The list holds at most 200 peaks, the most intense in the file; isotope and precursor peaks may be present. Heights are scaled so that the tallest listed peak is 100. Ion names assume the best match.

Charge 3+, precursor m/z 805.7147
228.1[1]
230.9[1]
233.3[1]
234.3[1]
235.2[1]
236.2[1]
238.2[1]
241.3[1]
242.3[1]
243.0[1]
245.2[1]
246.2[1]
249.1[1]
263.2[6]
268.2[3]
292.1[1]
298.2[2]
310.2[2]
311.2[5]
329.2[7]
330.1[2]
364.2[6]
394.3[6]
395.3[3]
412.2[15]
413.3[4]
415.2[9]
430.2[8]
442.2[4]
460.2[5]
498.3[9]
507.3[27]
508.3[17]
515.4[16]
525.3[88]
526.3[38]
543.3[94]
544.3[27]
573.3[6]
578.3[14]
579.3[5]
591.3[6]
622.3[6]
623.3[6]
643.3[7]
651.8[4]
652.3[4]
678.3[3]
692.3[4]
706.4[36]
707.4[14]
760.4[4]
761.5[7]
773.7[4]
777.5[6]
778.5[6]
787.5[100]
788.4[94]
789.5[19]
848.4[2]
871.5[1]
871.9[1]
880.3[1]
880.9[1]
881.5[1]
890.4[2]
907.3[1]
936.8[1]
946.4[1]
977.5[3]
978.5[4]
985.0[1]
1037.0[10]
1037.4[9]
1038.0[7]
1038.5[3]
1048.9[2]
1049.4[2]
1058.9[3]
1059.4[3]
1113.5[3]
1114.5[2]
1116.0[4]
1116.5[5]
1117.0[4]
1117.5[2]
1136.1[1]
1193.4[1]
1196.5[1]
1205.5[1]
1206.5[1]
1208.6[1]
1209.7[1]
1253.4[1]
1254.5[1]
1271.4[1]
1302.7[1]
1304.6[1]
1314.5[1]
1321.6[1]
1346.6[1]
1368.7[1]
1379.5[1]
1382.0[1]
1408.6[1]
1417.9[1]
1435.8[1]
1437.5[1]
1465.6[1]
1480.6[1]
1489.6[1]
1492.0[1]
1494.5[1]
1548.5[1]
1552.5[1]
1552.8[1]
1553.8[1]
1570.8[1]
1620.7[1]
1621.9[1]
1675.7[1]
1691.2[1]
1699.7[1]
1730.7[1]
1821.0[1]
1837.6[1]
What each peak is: 525.3 is y4 | 263.2 is y4 2+ | 890.4 is y7 +SFM | 977.5 is y8 +S | 651.8 is y11 2+ +PEV | 1037.0 is y17 2+ | 1116.0 is y19 2+ +GT | 1113.5 is b10 | 507.3 is y4-H2O | 412.2 is a5 | 526.3 is y4 13C | 1114.5 is b10 13C
Possible peptides: {"ALGTPTDRDWPEVSSFMTYNK": "fairly confident, 90%"}
Formula: C107H159N27O35S
Theoretical neutral mass: 2414.1213 Da
Precursor error: +0.4 ppm
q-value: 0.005
From protein: Serine/threonine-protein kinase KIN28 (KIN28, P06242)
Protein positions: 220-240
Precursor neutral mass: 2414.122 Da
Order not fixed by the main ion series: A1-L2, G3-T4, P5-W10, P11-V13, S15-M17, T18-K21

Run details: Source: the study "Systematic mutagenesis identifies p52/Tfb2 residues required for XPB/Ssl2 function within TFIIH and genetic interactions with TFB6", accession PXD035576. The sample material stems from Saccharomyces cerevisiae. The sample: material: Rad3-protein A immunoprecipitate (TFIIH) from whole-cell extract; medium: CSM minus leucine; extract: IgG pull-down, TEV elution, trypsin digest. Proteins were cut into peptides with trypsin. Run on Orbitrap Eclipse. Fragment tolerance: 0.5 m/z.